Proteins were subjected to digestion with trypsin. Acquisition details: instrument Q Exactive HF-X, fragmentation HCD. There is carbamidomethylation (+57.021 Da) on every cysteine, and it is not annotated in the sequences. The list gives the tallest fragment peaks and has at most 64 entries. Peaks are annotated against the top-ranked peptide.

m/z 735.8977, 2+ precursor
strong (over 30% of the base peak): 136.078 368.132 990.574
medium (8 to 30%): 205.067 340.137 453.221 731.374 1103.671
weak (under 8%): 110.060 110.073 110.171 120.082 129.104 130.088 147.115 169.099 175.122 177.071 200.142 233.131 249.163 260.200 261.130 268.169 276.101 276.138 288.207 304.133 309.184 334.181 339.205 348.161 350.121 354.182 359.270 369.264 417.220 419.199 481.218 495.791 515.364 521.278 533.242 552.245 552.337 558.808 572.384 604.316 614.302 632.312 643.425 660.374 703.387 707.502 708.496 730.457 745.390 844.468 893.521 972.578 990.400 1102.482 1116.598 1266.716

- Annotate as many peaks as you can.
  y1-H2O 129.104
y1-NH3 130.088
imm(Y) 136.078
y1 147.115
a2 177.071
b2 205.067
y2 260.200
b3-CH4SO 304.133
internal GYI 334.181
a3 340.137
internal PYS 348.161
b3-H2O 350.121
y3 359.270
b3 368.132
b4-CH4SO 417.220
internal PYSA 419.199
a4 453.221
b4 481.218
y10++ 495.791
y5 515.364
internal PYSAGG 533.242
y11++ 552.337
y6 572.384
y7 643.425
y8 730.457
y9 893.521
y10 990.574
y11 1103.671
y12 1266.716

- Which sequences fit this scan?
  M[Oxidation]GYIPYSAGGVVIK
Est. probability: 99%

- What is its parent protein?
  Tyrosine decarboxylase (tdc, A0AAW8R8H0, Carnobacterium divergens), residues 392 to 405 (not unique: other genes encoding it, 1).

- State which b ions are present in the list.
  b2, b3 and b4.

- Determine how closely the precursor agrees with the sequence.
  The error is +15.0 ppm, given a calculated m/z of 735.8867.